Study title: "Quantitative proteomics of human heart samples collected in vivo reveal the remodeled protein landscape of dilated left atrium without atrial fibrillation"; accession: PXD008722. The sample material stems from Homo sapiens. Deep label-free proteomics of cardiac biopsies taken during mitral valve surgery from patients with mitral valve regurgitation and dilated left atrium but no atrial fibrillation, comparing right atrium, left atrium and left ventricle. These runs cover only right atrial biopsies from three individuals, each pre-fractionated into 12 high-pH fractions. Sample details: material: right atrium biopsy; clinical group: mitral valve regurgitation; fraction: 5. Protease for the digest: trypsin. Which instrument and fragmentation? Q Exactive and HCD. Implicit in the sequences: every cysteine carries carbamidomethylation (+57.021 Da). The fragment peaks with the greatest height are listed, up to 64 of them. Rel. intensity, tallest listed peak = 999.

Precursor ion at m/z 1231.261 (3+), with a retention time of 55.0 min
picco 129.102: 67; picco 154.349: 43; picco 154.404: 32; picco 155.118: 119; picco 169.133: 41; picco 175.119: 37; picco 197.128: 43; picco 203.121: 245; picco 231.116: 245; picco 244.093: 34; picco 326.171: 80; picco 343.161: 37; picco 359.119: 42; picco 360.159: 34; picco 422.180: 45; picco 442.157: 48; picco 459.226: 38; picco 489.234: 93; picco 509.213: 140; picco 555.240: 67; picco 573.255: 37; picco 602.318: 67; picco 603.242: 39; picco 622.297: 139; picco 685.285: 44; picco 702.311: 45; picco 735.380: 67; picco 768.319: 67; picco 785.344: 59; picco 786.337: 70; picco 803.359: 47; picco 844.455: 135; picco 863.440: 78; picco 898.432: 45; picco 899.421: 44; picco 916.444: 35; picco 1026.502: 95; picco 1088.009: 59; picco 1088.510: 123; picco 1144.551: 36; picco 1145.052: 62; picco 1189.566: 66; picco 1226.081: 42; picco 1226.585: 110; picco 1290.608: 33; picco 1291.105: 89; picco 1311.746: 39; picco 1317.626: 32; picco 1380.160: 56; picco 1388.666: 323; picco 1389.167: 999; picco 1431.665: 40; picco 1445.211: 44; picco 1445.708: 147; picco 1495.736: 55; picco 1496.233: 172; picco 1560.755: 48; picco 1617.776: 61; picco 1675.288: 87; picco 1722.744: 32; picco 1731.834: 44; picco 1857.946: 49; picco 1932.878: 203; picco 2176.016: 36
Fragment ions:
| m/z | ion |
|---|---|
| 1389.167 | y23++ isotope |
| 1388.666 | y23++ |
| 231.116 | b2 |
| 203.121 | a2 |
| 1932.878 | y15 |
| 1496.233 | y25++ isotope |
| 1445.708 | y24++ isotope |
| 509.213 | y4 |
| 622.297 | y5 |
| 1088.510 | y18++ isotope |
| 1226.585 | y20++ isotope |
| 1026.502 | y8 |
| 489.234 | internal-PVEY |
| 1291.105 | y21++ isotope |
| 326.171 | internal-PVE |
| 863.440 | y7 |
| 786.337 | b7-NH3 |
| 735.380 | y6 |
| 602.318 | internal-PVEYL |
| 1189.566 | y9 |
| 1145.052 | y19++ isotope |
| 785.344 | b7-H2O |
| 1088.009 | y18++ |
| 1380.160 | y23-NH3++ |
| 1495.736 | y25++ |
| 803.359 | b7 |
| 702.311 | b6 |
| 422.180 | y3 |
| 898.432 | b8-H2O |
| 685.285 | b6-NH3 |
| 1445.211 | y24++ |
| 899.421 | b8-NH3 |
| 197.128 | internal-PV |
| 1226.081 | y20++ |
| 359.119 | internal-DNE |
| 169.133 | internal-PV-CO |
| 1431.665 | y11 |
| 459.226 | b4 |
| 175.119 | y1 |
| 343.161 | internal-IDN |
| 1144.551 | y19++ |
| 916.444 | b8 |
| 360.159 | internal-MID |
| 244.093 | internal-NE |
| 1290.608 | y21++ |
| 1722.744 | y13 |
| 1317.626 | y10 |
Assignment: VMIDNETLPVEYLGGKPLCMNQYYQILSSCR
Probability correct: 99%
Could also be: n/a
Chemical formula: C161H255N41O50S4
Calculated monoisotopic mass: 3690.7554 Da
Matched intensity: 82%
Bonds covered: 21 of 30
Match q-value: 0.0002
Source protein: Carnitine O-acetyltransferase (CRAT, P43155)
Residues: 151-181
Organism: Homo sapiens
Measured neutral mass: 3690.761 Da